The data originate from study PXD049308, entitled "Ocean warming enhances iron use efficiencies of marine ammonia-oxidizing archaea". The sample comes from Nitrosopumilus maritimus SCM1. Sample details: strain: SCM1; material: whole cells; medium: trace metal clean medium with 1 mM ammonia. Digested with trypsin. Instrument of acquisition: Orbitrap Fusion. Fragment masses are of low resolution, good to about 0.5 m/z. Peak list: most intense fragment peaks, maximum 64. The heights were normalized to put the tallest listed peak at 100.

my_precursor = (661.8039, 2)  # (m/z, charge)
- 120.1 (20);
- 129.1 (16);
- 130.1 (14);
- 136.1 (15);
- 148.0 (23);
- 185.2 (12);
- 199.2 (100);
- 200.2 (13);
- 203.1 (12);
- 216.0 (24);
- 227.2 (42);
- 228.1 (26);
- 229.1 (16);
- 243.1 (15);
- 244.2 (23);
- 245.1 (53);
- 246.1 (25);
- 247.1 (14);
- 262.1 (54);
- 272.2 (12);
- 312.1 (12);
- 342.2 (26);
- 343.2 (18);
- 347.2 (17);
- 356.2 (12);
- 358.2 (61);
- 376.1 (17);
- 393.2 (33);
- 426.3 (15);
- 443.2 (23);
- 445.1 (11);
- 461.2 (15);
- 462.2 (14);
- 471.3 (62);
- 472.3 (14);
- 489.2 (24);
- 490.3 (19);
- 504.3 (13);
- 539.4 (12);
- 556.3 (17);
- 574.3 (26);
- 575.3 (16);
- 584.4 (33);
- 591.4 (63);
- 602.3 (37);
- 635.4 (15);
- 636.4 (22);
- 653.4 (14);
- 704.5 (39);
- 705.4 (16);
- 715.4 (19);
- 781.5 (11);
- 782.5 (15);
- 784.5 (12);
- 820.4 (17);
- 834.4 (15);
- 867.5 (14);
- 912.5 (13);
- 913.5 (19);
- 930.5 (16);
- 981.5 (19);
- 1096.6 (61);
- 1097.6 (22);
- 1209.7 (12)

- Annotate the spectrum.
  148.0: y1 | 199.2: a2 | 227.2: b2 | 244.2: y2-H2O | 245.1: y2-NH3 | 262.1: y2 | 342.2: b3 | 376.1: y3-NH3 | 393.2: y3 | 443.2: a4 | 471.3: b4 | 472.3: b4 M+1 | 556.3: a5 | 584.4: b5 | 715.4: b6 | 784.5: b7-H2O | 912.5: b8-H2O | 913.5: b8-NH3 | 930.5: b8 | 981.5: y8 | 1096.6: y9 | 1097.6: y9 M+1

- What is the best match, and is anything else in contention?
  ILDEIMSQMNE
Confidence: high
Could also be: nothing close

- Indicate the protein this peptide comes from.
  Inositol-phosphate phosphatase (Nmar_0268, A9A336), residues 256 to 266.

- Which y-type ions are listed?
  y1, y2, y3, y8 and y9.

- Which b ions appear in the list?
  b2, b3, b4, b5, b6 and b8.

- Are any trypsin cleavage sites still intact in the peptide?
  No missed cleavages.